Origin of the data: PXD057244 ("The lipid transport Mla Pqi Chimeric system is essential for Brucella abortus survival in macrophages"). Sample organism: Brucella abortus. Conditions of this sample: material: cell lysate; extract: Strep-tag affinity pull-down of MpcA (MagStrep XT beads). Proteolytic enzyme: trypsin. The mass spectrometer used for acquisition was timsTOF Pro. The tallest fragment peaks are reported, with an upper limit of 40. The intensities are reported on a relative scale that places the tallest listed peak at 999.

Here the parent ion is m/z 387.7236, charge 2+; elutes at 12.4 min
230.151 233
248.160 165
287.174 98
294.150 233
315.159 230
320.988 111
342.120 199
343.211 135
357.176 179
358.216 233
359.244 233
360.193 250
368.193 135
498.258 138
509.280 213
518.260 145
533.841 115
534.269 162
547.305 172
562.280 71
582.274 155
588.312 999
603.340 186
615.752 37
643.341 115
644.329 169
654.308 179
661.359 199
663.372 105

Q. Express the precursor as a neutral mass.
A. 773.433 Da, i.e. (m/z − 1.00728) × 2.

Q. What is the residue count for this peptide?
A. Its length is 7 residues.

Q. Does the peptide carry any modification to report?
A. No, none.

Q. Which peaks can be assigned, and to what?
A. 248.160 y2 +TK | 547.305 y5 +ELG | 661.359 y6 +N | 357.176 b3 +LNE | 230.151 y2-H2O | 287.174 y3-H2O | 643.341 y6-H2O | 644.329 y6-NH3 | 509.280 b5-H2O

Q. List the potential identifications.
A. LNELGTK
Est. probability: 98%

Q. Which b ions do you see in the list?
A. b3.

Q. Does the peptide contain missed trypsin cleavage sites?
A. No.

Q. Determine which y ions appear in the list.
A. y2, y5 and y6.